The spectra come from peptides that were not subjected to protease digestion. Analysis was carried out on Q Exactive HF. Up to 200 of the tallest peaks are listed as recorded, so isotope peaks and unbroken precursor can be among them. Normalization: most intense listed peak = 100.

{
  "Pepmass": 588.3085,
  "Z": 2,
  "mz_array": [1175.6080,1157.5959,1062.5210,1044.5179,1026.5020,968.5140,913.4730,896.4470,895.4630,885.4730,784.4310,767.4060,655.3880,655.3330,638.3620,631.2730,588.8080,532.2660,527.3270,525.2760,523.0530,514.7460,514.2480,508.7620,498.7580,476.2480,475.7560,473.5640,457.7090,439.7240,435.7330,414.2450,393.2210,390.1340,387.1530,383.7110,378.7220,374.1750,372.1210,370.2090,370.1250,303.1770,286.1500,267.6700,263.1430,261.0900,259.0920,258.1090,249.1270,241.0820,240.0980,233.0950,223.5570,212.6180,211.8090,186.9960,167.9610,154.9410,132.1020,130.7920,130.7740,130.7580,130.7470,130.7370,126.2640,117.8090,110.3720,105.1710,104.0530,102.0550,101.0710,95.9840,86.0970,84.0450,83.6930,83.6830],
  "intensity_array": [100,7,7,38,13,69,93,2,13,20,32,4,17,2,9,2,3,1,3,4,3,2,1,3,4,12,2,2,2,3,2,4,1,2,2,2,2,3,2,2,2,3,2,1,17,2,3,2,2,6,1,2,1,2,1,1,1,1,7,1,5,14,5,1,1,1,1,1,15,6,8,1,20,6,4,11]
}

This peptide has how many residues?
Residue count: 9.

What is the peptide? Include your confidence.
REKLQEEML (prob. 99%)

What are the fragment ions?
84.0450: imm(E-H2O); 86.0970: imm(L/I); 101.0710: imm(Q); 102.0550: imm(E); 104.0530: imm(M); 132.1020: y1; 233.0950: EM-CO internal; 240.0980: QE-H2O internal; 241.0820: EE-H2O internal; 258.1090: QE internal; 259.0920: EE internal; 261.0900: EM internal; 263.1430: y2; 286.1500: b2; 372.1210: EEM-H2O internal; 374.1750: y3-H2O; 383.7110: b6-H2O²⁺; 387.1530: QEE internal; 390.1340: EEM internal; 414.2450: b3; 514.2480: b8-NH3²⁺; 527.3270: b4; 631.2730: y5-H2O; 638.3620: b5-NH3; 655.3880: b5; 767.4060: b6-NH3; 784.4310: b6; 885.4730: a7; 895.4630: b7-H2O; 896.4470: b7-NH3; 913.4730: b7; 1026.5020: b8-H2O; 1044.5179: b8; 1175.6080: parent

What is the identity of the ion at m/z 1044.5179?
m/z 1044.5179 is assigned as b8, that is, the first 8 residues (REKLQEEM), charge 1+.

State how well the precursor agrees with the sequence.
The deviation from the calculated m/z of 588.3081 is +0.7 ppm.